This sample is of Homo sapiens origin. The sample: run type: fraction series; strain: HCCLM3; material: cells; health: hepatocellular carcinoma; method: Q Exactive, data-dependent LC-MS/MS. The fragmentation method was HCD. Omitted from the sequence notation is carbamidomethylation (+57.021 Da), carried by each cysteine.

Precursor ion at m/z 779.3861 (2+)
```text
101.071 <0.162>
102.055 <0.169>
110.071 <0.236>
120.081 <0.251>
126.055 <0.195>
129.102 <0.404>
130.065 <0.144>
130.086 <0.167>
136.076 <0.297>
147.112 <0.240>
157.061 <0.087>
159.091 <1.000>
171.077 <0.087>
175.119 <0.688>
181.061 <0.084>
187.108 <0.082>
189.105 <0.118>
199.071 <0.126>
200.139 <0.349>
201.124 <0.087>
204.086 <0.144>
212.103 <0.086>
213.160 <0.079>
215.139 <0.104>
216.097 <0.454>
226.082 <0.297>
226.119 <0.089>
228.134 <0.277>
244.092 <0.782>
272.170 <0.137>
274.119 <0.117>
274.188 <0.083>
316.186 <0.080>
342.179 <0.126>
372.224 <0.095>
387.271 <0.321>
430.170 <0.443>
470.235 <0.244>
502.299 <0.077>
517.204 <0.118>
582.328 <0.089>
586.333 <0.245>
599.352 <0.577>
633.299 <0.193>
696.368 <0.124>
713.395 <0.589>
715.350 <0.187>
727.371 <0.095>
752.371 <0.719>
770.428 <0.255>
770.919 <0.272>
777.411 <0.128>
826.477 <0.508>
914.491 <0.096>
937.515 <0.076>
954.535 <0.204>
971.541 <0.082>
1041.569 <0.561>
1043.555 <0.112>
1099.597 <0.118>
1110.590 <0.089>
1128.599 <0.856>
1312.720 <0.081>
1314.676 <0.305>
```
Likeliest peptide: NEWSSQINPDLVR, probability 0.99
PTMs: none | Chemical formula: C67H104N20O23 | Error: -0.4 ppm | Intensity explained: 60% | Backbone bonds with an ion: 11 of 12 | Source protein: Glutamate--cysteine ligase regulatory subunit (GCLM, P48507) | Protein positions: 52-64 | Measured neutral mass: 1556.758 Da
Identified fragments: 101.07 = imm(Q) | 102.06 = imm(E) | 159.09 = imm(W) | 175.12 = y1 | 200.14 = internal-IN-CO | 212.10 = internal-NP | 213.16 = internal-LV | 216.10 = a2 | 226.08 = b2-H2O | 228.13 = internal-IN | 244.09 = b2 | 274.12 = internal-WS | 274.19 = y2 | 387.27 = y3 | 430.17 = b3 | 502.30 = y4 | 517.20 = b4 | 582.33 = y5-NH3 | 599.35 = y5 | 696.37 = y6-NH3 | 713.40 = y6 | 826.48 = y7 | 937.52 = y8-NH3 | 954.54 = y8 | 1041.57 = y9 | 1110.59 = y10-H2O | 1128.60 = y10 | 1314.68 = y11